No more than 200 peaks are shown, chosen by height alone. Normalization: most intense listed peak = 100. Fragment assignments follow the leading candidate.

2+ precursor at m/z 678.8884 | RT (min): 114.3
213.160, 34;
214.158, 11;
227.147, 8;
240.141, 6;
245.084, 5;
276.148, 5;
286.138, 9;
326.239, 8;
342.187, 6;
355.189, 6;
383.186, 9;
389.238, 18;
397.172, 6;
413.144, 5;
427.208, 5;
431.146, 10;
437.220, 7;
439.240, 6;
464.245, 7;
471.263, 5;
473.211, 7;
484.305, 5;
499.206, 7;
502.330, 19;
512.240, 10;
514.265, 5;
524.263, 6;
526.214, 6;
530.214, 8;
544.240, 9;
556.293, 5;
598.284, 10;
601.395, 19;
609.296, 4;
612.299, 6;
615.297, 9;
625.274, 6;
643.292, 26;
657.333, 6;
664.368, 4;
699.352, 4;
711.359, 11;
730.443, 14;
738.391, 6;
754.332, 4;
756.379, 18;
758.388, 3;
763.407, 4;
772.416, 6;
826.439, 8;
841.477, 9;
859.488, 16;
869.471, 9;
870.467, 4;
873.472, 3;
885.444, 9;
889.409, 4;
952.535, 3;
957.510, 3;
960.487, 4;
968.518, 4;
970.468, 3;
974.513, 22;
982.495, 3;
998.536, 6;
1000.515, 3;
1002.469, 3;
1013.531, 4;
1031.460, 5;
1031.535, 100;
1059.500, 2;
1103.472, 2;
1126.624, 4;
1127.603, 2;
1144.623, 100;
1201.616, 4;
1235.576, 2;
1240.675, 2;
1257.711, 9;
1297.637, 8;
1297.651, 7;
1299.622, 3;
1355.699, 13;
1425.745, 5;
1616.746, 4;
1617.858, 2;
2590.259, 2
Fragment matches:
- 389.238: y(3) +LEK
- 502.330: y(4) +L
- 601.395: y(5) +V
- 730.443: y(6) +E
- 859.488: y(7) +E
- 974.513: y(8) +D
- 1031.535: y(9) +G
- 1144.623: y(10) +L
- 1257.711: y(11) +L
- 213.160: b(2) +VL
- 326.239: b(3) +L
- 756.379: b(7)
- 968.518: b(9) +VL
- 484.305: y(4)-H2O
- 841.477: y(7)-H2O
- 1013.531: y(9)-H2O
- 1126.624: y(10)-H2O
- 1127.603: y(10)-NH3
- 1240.675: y(11)-NH3
- 431.146: internal GDEE
Assignment: VLLGDEEVLLEK
Est. probability: 99%
Mods: none
Monoisotopic mass: 1355.7548 Da
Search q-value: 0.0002

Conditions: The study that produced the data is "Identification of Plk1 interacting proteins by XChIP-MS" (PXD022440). Material from Xenopus laevis was analysed. Conditions of this sample: material: chromatin immunoprecipitate from sperm nuclei replicated in egg extract; extract: formaldehyde cross-linked chromatin immunoprecipitation, in-gel tryptic digest. Proteins were cut into peptides with trypsin. The measurements were made on TripleTOF 4600.